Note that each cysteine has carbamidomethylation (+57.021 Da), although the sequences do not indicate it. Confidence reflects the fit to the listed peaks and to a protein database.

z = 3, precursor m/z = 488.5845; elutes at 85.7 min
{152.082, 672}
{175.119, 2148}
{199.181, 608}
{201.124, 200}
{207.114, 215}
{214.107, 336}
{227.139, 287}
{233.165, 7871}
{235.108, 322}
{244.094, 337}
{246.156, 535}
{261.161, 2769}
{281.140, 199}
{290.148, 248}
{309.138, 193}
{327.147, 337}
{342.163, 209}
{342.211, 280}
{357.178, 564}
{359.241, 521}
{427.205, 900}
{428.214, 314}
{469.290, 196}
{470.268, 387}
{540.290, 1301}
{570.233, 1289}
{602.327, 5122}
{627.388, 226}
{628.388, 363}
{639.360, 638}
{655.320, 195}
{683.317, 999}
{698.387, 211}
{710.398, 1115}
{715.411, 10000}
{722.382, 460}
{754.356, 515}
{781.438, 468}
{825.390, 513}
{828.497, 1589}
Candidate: (ac)-HFENLAAVLHDR
Match probability: 80%
Lower-ranked matches: none found
Measured neutral mass: 1462.732 Da
Assigned peaks:
{152.082, 672} (a1)
{175.119, 2148} (y1)
{199.181, 608} (?)
{201.124, 200} (?)
{207.114, 215} (?)
{214.107, 336} (y3^2)
{227.139, 287} (?)
{233.165, 7871} (?)
{235.108, 322} (?)
{244.094, 337} (?)
{246.156, 535} (?)
{261.161, 2769} (?)
{281.140, 199} (?)
{290.148, 248} (y2)
{309.138, 193} (b2-H2O)
{327.147, 337} (b2)
{342.163, 209} (b5^2)
{342.211, 280} (?)
{357.178, 564} (int(ENL))
{359.241, 521} (?)
{427.205, 900} (y3)
{428.214, 314} (int(ENLA))
{469.290, 196} (?)
{470.268, 387} (?)
{540.290, 1301} (y4)
{570.233, 1289} (b4)
{602.327, 5122} (?)
{627.388, 226} (?)
{628.388, 363} (?)
{639.360, 638} (y5)
{655.320, 195} (a5)
{683.317, 999} (b5)
{698.387, 211} (?)
{710.398, 1115} (y6)
{715.411, 10000} (?)
{722.382, 460} (?)
{754.356, 515} (b6)
{781.438, 468} (y7)
{825.390, 513} (b7)
{828.497, 1589} (?)

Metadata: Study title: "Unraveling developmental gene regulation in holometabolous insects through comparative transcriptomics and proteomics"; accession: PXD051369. Sample species: Bombyx mori. Experimental condition: material: whole animal; time: pupa, day 3 post-pupation; stage: pupa. enzyme=trypsin. For these measurements the instrument was Orbitrap Exploris 480 and fragmentation was done by HCD.